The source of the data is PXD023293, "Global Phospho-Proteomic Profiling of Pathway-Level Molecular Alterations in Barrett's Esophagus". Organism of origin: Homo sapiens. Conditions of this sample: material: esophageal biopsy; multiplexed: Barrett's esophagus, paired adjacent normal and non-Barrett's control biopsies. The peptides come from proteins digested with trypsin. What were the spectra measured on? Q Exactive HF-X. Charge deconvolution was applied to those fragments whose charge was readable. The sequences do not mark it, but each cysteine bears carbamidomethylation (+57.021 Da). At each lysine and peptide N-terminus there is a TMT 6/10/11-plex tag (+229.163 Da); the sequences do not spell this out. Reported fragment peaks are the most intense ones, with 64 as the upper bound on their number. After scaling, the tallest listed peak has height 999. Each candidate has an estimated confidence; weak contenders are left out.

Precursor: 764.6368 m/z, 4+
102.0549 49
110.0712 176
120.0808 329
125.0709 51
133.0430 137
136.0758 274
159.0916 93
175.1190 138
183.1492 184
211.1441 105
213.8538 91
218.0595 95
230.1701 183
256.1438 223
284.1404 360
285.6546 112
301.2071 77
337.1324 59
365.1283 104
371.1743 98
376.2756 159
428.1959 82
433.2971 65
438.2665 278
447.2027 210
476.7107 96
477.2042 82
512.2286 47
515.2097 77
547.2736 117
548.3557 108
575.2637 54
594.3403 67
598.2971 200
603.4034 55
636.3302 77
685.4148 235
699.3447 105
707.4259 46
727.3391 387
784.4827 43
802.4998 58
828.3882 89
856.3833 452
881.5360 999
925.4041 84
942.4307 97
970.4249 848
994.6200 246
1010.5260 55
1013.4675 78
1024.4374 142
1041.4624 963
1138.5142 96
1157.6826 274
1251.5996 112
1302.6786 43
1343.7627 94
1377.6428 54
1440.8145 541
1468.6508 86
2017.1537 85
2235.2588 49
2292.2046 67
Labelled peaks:
175.1190: y_1 +R
548.3557: y_4 +FLI
685.4148: y_5 +H
784.4827: y_6 +V
881.5360: y_7 +P
994.6200: y_8 +L
1157.6826: y_9 +Y
1343.7627: y_10 +W
1440.8145: y_11 +P
301.2071: b_1 +A
438.2665: b_2 +H
598.2971: b_3 +C
727.3391: b_4 +E
856.3833: b_5 +E
970.4249: b_6 +N
1041.4624: b_7 +A
1138.5142: b_8 +P
1251.5996: b_9 +L
1468.6508: b_11 +CG
476.7107: b_6-18^2
477.2042: b_6-17^2
1024.4374: b_7-17
512.2286: b_7-18^2
699.3447: a_4
828.3882: a_5
942.4307: a_6
1013.4675: a_7
183.1492: internal PL-28
211.1441: internal PL
218.0595: internal CG
256.1438: internal PW-28
284.1404: internal PW
365.1283: internal CGF
371.1743: internal PLC
428.1959: internal PLCG
447.2027: internal PWY
575.2637: internal PLCGF
594.3403: internal PVHFL
707.4259: internal PVHFLI
102.0549: immonium E
110.0712: immonium H
120.0808: immonium F
133.0430: immonium C(cam)
136.0758: immonium Y
159.0916: immonium W
230.1701: intact tag
Match: AHCEENAPLCGFPWYLPVHFLIR, 99%
Modified residues: only the fixed ones; Calculated monoisotopic mass: 3054.5200 Da; Matched intensity: 88%; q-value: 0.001; Residues the ladder does not order: C10-G11, F20-I22